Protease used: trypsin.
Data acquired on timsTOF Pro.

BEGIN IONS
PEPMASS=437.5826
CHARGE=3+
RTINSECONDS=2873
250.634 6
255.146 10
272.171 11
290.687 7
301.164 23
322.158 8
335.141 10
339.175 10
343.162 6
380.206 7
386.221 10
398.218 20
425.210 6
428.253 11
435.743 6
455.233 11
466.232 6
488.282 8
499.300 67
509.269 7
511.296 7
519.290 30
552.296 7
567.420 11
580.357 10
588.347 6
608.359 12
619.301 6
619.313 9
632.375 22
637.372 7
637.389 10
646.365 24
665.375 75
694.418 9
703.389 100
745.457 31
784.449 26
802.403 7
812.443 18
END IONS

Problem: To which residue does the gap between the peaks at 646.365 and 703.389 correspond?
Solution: Gap: 57.024 | Match: glycine (G) | Residue mass: 57.021

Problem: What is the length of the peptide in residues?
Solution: The peptide has 12 residues.

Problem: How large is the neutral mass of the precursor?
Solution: First m/z − 1.00728, then × 3: 1309.726 Da.

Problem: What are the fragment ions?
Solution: y2 at 272.171; y3 at 386.221; y4 at 499.300; y5 at 646.365; y6 at 703.389; b3 at 301.164; b4 at 398.218; b6 at 608.359; b7 at 665.375; b8 at 812.443; y2-NH3 at 255.146; b4-H2O at 380.206; a6 at 580.357; a8 at 784.449

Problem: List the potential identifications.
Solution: SGRPPLGFLNPR [99%]

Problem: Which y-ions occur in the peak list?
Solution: y2, y3, y4, y5 and y6.

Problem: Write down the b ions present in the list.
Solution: b3, b4, b6, b7 and b8.

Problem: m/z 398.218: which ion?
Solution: The peak at m/z 398.218 comes from b4, that is, the first 4 residues (SGRP), charge 1+.